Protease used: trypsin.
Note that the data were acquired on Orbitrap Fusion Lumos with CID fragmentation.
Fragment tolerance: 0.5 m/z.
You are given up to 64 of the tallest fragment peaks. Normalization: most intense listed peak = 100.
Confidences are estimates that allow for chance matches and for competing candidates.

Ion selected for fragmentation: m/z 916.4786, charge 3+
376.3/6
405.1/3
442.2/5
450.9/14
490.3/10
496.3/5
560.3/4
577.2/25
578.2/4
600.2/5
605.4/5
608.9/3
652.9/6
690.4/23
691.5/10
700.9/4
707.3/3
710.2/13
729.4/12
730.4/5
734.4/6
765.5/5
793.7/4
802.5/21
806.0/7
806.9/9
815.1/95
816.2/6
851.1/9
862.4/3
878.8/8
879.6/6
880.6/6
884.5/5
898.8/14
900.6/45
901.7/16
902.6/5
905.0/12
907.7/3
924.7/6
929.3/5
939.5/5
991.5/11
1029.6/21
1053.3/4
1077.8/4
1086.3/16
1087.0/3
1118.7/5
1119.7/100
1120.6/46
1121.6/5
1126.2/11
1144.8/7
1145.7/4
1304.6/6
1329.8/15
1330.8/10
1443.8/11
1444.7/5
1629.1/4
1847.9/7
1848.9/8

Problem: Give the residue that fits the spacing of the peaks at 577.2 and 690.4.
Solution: The separation is 113.2, consistent with leucine or isoleucine (L/I) at residue mass 113.1.

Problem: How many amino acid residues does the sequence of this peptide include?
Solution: It contains 19 residues.

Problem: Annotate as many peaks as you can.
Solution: 1119.7 [b7]; 815.1 [y12++]; 1120.6 [b7 M+1]; 900.6 [y6]; 577.2 [y3]; 690.4 [y4]; 1029.6 [y7]; 802.5 [b11++]; 901.7 [y6 M+1]; 1086.3 [b16++]; 1329.8 [b9]; 450.9 [y6++]; 710.2 [y10++]; 1443.8 [b10]; 991.5 [b6]; 691.5 [y4 M+1]; 1330.8 [b9 M+1]; 490.3 [y2]; 851.1 [b12-H2O++]; 878.8 [y13++]; 1848.9 [b13 M+1]; 806.0 [y12-H2O++]; 1847.9 [b13]; 376.3 [y1]; 1304.6 [y9]; 734.4 [b4]; 652.9 [y9++]; 442.2 [b2]; 605.4 [b3]; 1444.7 [b10 M+1]; 700.9 [y10-H2O++]; 578.2 [y3 M+1]; 862.4 [b5]

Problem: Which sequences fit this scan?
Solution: (tmt)-LVYEQEQPLNC(cam)DEPILSNK(tmt) (prob. 99%)

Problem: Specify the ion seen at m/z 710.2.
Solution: mz=710.2; ion=y10++; description=the last 10 residues (NCDEPILSNK), charge 2+